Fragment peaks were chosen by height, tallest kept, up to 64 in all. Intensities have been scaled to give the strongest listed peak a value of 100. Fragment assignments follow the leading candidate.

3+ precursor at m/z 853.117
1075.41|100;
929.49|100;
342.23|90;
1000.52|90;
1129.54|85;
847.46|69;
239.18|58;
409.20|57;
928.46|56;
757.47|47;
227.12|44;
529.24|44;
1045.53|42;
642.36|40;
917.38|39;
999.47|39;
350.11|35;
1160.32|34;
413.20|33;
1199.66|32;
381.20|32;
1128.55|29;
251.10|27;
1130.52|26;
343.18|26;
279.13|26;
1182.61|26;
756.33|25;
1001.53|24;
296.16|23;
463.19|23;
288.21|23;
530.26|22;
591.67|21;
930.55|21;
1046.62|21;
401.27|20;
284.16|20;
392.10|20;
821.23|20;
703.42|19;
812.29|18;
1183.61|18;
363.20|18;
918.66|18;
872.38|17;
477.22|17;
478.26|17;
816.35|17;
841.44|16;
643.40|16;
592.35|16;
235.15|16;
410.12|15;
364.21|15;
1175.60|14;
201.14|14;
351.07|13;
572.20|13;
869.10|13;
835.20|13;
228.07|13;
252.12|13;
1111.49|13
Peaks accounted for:
y_2 288.21
y_5 572.20
y_6 703.42
y_7 816.35
y_8 917.38
y_9 1045.53
y_10 1182.61
y_16++ 869.10
y_19++ 1075.41
y_21++ 1160.32
b_2 239.18
b_3 296.16
b_4 409.20
b_11 1175.60
b_17++ 928.46
b_7 or b_15++ 821.23
precursor-H2O+++ 847.46
b_4 isotope 410.12
y_9 isotope 1046.62
y_10 isotope 1183.61
Potential peptides: {"HTGLPWELGLAEAHQTLMLNGLR": "confident"}
Chemical formula: C114H181N33O32S; Share of listed intensity explained: 34%; Bond coverage: 12 of 22; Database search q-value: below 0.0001; Protein: Glutamate synthase [NADPH] large chain (gltA, P39812); Species: Bacillus subtilis; Stretches of unproven order: H1-T2, P5-E7, L8-A11, E12-A13, L19-G21, L22-R23

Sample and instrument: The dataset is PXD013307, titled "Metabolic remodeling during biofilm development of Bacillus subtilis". Sample source (organism): Bacillus subtilis subsp. subtilis NCIB 3610 = ATCC 6051 = DSM 10. Sample conditions: strain: NCIB 3610; material: pellicle biofilm cells; time: 28 h. Cleaved with trypsin. The peptide ions were fragmented by HCD. Fragment tolerance: 0.5 m/z.